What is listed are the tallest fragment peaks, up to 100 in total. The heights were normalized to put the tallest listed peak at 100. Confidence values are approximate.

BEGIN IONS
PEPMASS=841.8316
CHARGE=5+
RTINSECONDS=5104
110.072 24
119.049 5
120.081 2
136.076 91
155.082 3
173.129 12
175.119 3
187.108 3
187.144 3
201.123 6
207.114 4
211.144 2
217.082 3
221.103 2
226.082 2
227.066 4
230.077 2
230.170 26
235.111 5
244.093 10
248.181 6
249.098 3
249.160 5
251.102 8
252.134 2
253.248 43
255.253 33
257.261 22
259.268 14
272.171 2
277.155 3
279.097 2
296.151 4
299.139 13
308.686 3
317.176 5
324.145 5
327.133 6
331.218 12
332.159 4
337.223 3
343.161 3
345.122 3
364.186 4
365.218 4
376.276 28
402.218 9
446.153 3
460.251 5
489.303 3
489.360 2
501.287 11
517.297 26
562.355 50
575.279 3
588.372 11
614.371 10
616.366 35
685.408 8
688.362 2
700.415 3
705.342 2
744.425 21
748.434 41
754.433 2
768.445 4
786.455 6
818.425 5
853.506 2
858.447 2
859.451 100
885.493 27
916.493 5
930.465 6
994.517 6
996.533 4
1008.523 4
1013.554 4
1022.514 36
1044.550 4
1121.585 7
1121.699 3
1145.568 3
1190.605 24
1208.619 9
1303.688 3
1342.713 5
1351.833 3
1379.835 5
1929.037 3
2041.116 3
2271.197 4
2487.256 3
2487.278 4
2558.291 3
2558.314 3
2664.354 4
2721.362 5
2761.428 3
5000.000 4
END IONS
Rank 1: [TMT6plex]-TWVQDYVSLYYATDNDIK[TMT6plex]NDSELQHWWK[TMT6plex] 0.99
Modifications: a TMT 6/10/11-plex tag on the N-terminus, a TMT 6/10/11-plex tag on K18 and a TMT 6/10/11-plex tag on K28 | Chemical formula: C186[13C]12H285N42[15N]3O56 | Matched intensity: 70% | Observed mass: 4204.122 Da | Order not shown by the fragments: L9-Y10, T13-D14, N15-I17, K18-D20, S21-L23
Peak assignments: {"immonium H": 110.072, "immonium Y": 136.076, "int(SL-CO)": 173.129, "int(VS)": 187.108, "int(SL)": 201.123, "int(TD)": 217.082, "int(DN)": 230.077, "whole tag": 230.170, "int(QD)": 244.093, "int(LY-CO)": 249.160, "int(DY-CO)": 251.102, "int(LY)": 277.155, "int(DY)": 279.097, "int(HW-CO)": 296.151, "int(YY-CO)": 299.139, "int(HW)": 324.145, "int(YY)": 327.133, "b1": 331.218, "int(VQD)": 343.161, "int(SLY)": 364.186, "y1": 376.276, "int(TDND)": 446.153, "a2": 489.303, "b2": 517.297, "y2": 562.355, "a3": 588.372, "b3": 616.366, "int(NDIK[TMT6plex])": 700.415, "b4": 744.425, "y3": 748.434, "b5": 859.451, "y4": 885.493, "a6": 994.517, "y5-NH3": 996.533, "y5": 1013.554, "b6": 1022.514, "b7": 1121.585, "b8-H2O": 1190.605, "b8": 1208.619, "b9-H2O": 1303.688, "y8": 1342.713, "y11": 1929.037, "y14": 2271.197, "y16": 2487.278, "y17": 2558.314, "y18": 2721.362}

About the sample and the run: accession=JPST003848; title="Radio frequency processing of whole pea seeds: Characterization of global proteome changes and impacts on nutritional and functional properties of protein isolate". Taxonomy: Lathyrus oleraceus subsp. oleraceus. Experimental condition: material: seed protein isolate. Cleaved with trypsin. These spectra were measured on Q Exactive.